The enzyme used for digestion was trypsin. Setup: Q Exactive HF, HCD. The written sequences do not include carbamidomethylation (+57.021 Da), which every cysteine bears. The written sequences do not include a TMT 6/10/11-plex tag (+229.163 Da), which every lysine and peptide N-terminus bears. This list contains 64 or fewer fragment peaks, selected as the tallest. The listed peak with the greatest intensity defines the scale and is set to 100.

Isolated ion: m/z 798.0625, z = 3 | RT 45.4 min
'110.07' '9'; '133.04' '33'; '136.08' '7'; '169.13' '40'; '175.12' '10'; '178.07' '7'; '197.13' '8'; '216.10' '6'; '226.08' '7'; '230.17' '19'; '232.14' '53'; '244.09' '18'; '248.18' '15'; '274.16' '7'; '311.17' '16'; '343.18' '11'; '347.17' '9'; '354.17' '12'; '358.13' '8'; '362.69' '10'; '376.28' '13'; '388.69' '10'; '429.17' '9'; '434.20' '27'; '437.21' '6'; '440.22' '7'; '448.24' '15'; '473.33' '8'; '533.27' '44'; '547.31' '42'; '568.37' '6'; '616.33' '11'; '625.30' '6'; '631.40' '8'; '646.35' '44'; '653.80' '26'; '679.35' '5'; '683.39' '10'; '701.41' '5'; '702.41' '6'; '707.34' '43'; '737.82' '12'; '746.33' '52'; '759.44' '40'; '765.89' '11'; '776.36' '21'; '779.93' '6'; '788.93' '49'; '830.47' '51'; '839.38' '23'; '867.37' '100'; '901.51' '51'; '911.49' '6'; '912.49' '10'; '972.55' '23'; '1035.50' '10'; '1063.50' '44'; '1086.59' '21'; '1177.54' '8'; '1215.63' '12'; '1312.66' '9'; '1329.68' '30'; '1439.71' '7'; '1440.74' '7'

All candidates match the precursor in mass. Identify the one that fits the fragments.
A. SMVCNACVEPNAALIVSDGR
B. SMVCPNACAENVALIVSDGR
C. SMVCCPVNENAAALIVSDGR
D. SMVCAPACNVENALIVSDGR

Pick C, SMVCCPVNENAAALIVSDGR.

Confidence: very high, 99%
Interpreted peaks: {"175.12": "y1", "232.14": "y2", "347.17": "y3", "434.20": "y4", "533.27": "y5", "646.35": "y6", "759.44": "y7", "830.47": "y8", "901.51": "y9", "972.55": "y10", "1086.59": "y11", "1215.63": "y12", "1329.68": "y13", "448.24": "b2", "547.31": "b3", "707.34": "b4", "867.37": "b5", "1063.50": "b7", "1177.54": "b8", "1312.66": "y13-17", "679.35": "a4", "839.38": "a5", "1035.50": "a7", "169.13": "PV-28 internal", "197.13": "PV internal", "216.10": "NE-28 internal", "226.08": "NE-18 internal", "244.09": "NE internal", "311.17": "PVN internal", "429.17": "NENA internal", "440.22": "PVNE internal", "625.30": "PVNENA internal", "133.04": "immonium C(cam)", "230.17": "cleaved tag"}